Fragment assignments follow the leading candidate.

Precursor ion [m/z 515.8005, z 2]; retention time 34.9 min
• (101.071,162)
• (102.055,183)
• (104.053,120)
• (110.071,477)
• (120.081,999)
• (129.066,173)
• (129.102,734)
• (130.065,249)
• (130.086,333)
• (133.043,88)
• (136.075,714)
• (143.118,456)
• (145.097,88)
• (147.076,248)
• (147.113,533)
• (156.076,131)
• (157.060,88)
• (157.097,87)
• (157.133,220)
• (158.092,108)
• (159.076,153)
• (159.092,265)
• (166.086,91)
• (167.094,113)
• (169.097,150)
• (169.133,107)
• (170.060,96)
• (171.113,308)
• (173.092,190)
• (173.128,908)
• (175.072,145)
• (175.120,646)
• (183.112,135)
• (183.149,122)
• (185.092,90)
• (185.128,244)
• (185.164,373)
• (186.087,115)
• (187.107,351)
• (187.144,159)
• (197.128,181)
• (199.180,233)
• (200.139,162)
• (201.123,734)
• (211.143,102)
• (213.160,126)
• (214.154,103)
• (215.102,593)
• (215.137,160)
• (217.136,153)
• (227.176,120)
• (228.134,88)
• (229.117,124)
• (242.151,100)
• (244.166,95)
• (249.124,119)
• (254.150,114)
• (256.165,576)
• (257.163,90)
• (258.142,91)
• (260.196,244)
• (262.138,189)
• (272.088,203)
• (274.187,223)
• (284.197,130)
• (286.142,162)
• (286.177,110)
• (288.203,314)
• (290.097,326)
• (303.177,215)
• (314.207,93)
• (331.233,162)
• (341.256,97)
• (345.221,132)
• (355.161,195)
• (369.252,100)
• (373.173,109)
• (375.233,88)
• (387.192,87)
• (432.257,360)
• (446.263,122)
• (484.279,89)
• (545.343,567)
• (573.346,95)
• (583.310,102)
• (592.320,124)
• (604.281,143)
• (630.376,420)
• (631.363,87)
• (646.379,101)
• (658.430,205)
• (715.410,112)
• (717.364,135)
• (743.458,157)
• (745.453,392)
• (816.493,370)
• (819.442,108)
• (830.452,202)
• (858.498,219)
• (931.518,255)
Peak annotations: 158.092 = y1-NH3, 175.120 = y1, 187.107 = a2, 215.102 = b2, 257.163 = y2-NH3, 258.142 = a3, 274.187 = y2, 286.142 = b3, 314.207 = int. SIL, 345.221 = y3, 355.161 = b4-H2O, 373.173 = b4, 432.257 = y4, 545.343 = y5, 658.430 = y6, 745.453 = y7, 816.493 = y8, 931.518 = y9
Top candidate: VDASILSAVR (confident)
PTMs: none | Formula: C44H79N13O15 | Calculated monoisotopic mass: 1029.5819 Da | Bond coverage: 9 of 9 | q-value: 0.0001 | Observed mass: 1029.586 Da | Order not fixed by the main ion series: none

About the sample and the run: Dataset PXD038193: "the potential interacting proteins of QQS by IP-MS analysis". Species of origin: Arabidopsis thaliana. Anthers at flower stages 12-15 were collected; proteins were immunoprecipitated via the FLAG or GFP tag and analysed by LC-MS/MS on an LTQ instrument. The digest was prepared with trypsin. The instrument was LTQ, and the fragmentation method was HCD.